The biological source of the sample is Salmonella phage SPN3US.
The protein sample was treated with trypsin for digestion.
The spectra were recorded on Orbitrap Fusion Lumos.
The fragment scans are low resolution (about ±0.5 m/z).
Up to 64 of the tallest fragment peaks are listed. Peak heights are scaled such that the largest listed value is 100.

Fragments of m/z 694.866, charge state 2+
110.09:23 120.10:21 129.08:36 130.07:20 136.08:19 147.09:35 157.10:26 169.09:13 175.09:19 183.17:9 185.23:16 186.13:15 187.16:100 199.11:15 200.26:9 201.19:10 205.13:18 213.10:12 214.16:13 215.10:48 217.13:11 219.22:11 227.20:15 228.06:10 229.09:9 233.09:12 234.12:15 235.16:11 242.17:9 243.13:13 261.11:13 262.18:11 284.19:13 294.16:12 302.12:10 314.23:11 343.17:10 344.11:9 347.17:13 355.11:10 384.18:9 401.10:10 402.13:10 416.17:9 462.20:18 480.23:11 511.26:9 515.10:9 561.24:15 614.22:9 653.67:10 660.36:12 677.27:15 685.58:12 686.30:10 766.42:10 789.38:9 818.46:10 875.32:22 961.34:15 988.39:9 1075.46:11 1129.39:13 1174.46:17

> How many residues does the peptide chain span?
13 residues long.

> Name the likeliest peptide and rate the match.
1. TIVNGDEVVDLSK - 99%

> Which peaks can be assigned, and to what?
129.08 y1-H2O
147.09 y1
187.16 a2
215.10 b2
234.12 y2
314.23 b3
347.17 y3
462.20 y4
561.24 y5
660.36 y6
789.38 y7
961.34 y9
1075.46 y10
1174.46 y11